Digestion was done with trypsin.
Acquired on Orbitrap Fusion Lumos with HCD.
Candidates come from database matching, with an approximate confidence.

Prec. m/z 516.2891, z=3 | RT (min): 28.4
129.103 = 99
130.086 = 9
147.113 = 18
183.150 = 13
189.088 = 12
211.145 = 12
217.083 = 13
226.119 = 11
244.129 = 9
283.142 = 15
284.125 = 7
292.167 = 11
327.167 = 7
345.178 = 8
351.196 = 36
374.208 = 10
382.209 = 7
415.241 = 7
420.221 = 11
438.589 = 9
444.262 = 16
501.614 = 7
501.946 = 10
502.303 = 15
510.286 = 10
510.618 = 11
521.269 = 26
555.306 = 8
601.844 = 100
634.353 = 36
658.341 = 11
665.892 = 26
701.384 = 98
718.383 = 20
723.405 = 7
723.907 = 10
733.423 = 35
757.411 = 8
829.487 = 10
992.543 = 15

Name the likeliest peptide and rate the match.
TDKPIYKPEQTVK (0.99)

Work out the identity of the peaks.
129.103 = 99 [y1-18]
130.086 = 9 [y1-17]
147.113 = 18 [y1]
183.150 = 13 [int. PI-28]
189.088 = 12 [a2]
211.145 = 12 [int. PI]
217.083 = 13 [b2]
226.119 = 11 [?]
244.129 = 9 [int. DK]
283.142 = 15 [?]
284.125 = 7 [?]
292.167 = 11 [int. YK]
327.167 = 7 [b3-18]
345.178 = 8 [b3]
351.196 = 36 [y6^2]
374.208 = 10 [int. PIY]
382.209 = 7 [?]
415.241 = 7 [y7^2]
420.221 = 11 [?]
438.589 = 9 [?]
444.262 = 16 [y11^3]
501.614 = 7 [?]
501.946 = 10 [?]
502.303 = 15 [int. KPIY]
510.286 = 10 [parent-18^3]
510.618 = 11 [parent-17^3]
521.269 = 26 [?]
555.306 = 8 [?]
601.844 = 100 [y10^2]
634.353 = 36 [?]
658.341 = 11 [?]
665.892 = 26 [y11^2]
701.384 = 98 [y6]
718.383 = 20 [b6]
723.405 = 7 [y12^2]
723.907 = 10 [y12^2+i]
733.423 = 35 [?]
757.411 = 8 [?]
829.487 = 10 [y7]
992.543 = 15 [y8]